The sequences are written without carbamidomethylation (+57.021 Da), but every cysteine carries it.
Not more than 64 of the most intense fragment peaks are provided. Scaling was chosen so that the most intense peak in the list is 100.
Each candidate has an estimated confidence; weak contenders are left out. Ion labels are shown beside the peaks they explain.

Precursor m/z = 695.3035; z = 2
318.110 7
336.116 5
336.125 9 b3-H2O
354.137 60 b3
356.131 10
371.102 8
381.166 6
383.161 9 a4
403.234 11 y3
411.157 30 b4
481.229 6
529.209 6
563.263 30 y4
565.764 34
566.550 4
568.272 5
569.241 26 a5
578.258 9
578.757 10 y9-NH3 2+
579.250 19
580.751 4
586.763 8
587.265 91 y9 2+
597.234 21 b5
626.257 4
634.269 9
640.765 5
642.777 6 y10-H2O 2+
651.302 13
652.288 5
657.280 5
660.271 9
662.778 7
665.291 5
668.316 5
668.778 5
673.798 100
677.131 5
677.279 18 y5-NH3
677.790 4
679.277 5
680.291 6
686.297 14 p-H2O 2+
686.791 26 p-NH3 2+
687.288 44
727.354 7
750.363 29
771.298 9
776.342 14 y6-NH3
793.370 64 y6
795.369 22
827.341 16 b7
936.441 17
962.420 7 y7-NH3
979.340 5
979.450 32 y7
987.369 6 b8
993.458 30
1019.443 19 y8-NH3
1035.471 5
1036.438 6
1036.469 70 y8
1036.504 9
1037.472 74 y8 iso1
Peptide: SEHGWVMCGK(carb)R
Match confidence: 70%
Next best: another sequence or form (prob. 30%)
Precursor neutral mass: 1388.592 Da

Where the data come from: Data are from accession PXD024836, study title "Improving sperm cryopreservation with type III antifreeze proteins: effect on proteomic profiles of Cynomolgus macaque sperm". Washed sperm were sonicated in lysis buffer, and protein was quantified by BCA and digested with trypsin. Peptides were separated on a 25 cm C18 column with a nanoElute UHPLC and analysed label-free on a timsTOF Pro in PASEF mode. Digestion enzyme: trypsin. Source instrument: timsTOF Pro.